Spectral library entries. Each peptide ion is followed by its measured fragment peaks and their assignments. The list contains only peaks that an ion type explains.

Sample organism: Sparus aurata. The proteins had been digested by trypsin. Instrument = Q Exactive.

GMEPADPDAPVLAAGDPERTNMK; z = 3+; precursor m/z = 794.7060
m/z 189.069; intensity 31; annotation b(2)
m/z 284.124; intensity 100; annotation internal-PAD
m/z 438.222; intensity 12; annotation y(7)^2
m/z 567.240; intensity 17; annotation internal-PADPDA
m/z 749.885; intensity 32; annotation y(14)^2
m/z 785.405; intensity 26; annotation y(15)^2
m/z 842.919; intensity 11; annotation y(16)^2
m/z 875.437; intensity 80; annotation y(7)
m/z 882.937; intensity 9; annotation y(17)-NH3^2
m/z 891.448; intensity 38; annotation y(17)^2
m/z 891.944; intensity 54; annotation y(17)^2 13C
m/z 948.956; intensity 9; annotation y(18)^2
m/z 1047.486; intensity 28; annotation y(9)
m/z 1118.526; intensity 32; annotation y(10)
m/z 1189.562; intensity 25; annotation y(11)
m/z 1302.632; intensity 9; annotation y(12)
m/z 1498.764; intensity 27; annotation y(14)
m/z 1499.771; intensity 30; annotation y(14) 13C
P(correct): 99%

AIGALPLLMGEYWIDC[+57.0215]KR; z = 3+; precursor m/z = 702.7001
m/z 157.134; intensity 100; annotation a(2)
m/z 183.149; intensity 61; annotation internal-LP-CO
m/z 185.128; intensity 47; annotation b(2)
m/z 211.144; intensity 100; annotation internal-LP
m/z 242.150; intensity 66; annotation b(3)
m/z 285.192; intensity 19; annotation a(4)
m/z 313.187; intensity 34; annotation b(4)
m/z 463.243; intensity 35; annotation y(3)
m/z 578.272; intensity 29; annotation y(4)
m/z 877.428; intensity 26; annotation y(6)
m/z 1040.496; intensity 47; annotation y(7)
m/z 1226.562; intensity 44; annotation y(9)
m/z 1357.602; intensity 80; annotation y(10)
m/z 1470.684; intensity 31; annotation y(11)
P(correct): 99%

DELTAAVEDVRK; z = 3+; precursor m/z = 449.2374
m/z 102.055; intensity 47; annotation Imm-E
m/z 129.102; intensity 57; annotation y(1)-H2O
m/z 130.086; intensity 22; annotation y(1)-NH3
m/z 147.113; intensity 27; annotation y(1)
m/z 217.082; intensity 100; annotation a(2)
m/z 245.076; intensity 67; annotation b(2)
m/z 402.281; intensity 57; annotation y(3)
m/z 408.733; intensity 48; annotation y(7)^2
m/z 517.309; intensity 25; annotation y(4)
m/z 646.350; intensity 43; annotation y(5)
m/z 816.457; intensity 60; annotation y(7)
P(correct): 99%

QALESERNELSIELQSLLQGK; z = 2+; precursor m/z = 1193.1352
m/z 173.128; intensity 33; annotation internal-LS-CO
m/z 186.124; intensity 14; annotation y(2)-H2O
m/z 201.123; intensity 37; annotation internal-LS
m/z 204.135; intensity 13; annotation y(2)
m/z 311.172; intensity 14; annotation internal-LQS-H2O
m/z 314.182; intensity 12; annotation y(3)-H2O
m/z 315.166; intensity 26; annotation y(3)-NH3
m/z 329.180; intensity 15; annotation internal-LQS
m/z 332.193; intensity 39; annotation y(3)
m/z 445.277; intensity 61; annotation y(4)
m/z 558.360; intensity 17; annotation y(5)
m/z 645.392; intensity 37; annotation y(6)
m/z 750.370; intensity 24; annotation b(13)^2
m/z 886.538; intensity 22; annotation y(8)
m/z 1015.581; intensity 21; annotation y(9)
m/z 1057.489; intensity 14; annotation b(9)
m/z 1170.573; intensity 21; annotation b(10)
m/z 1184.128; intensity 38; annotation precursor-H2O^2
m/z 1184.629; intensity 100; annotation precursor-NH3^2
m/z 1240.586; intensity 15; annotation b(11)-NH3
m/z 1257.607; intensity 26; annotation b(11)
m/z 1353.667; intensity 21; annotation b(12)-NH3
m/z 1370.692; intensity 35; annotation b(12)
m/z 1499.734; intensity 41; annotation b(13)
m/z 1740.880; intensity 23; annotation b(15)
m/z 1741.886; intensity 28; annotation b(15) 13C
m/z 1941.003; intensity 29; annotation b(17)
m/z 2055.080; intensity 21; annotation y(18)-H2O
P(correct): 99%

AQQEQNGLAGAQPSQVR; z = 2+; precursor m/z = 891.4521
m/z 175.119; intensity 11; annotation y(1)
m/z 183.076; intensity 6; annotation b(2)-NH3
m/z 200.103; intensity 13; annotation b(2)
m/z 240.098; intensity 10; annotation internal-QE-H2O
m/z 257.124; intensity 5; annotation internal-QQ
m/z 258.108; intensity 13; annotation internal-QE
m/z 311.134; intensity 4; annotation b(3)-NH3
m/z 328.160; intensity 11; annotation b(3)
m/z 386.167; intensity 12; annotation internal-QQE
m/z 457.204; intensity 10; annotation b(4)
m/z 489.277; intensity 7; annotation y(4)
m/z 569.303; intensity 6; annotation y(5)-NH3
m/z 586.330; intensity 100; annotation y(5)
m/z 697.362; intensity 7; annotation y(6)-NH3
m/z 714.387; intensity 35; annotation y(6)
m/z 739.300; intensity 6; annotation b(7)-NH3
m/z 785.424; intensity 14; annotation y(7)
m/z 842.446; intensity 71; annotation y(8)
m/z 851.393; intensity 5; annotation b(8)-H2O
m/z 852.380; intensity 7; annotation b(8)-NH3
m/z 869.416; intensity 5; annotation b(8)
m/z 913.483; intensity 70; annotation y(9)
m/z 1026.567; intensity 17; annotation y(10)
m/z 1083.588; intensity 42; annotation y(11)
m/z 1197.633; intensity 28; annotation y(12)
m/z 1325.694; intensity 21; annotation y(13)
P(correct): 99%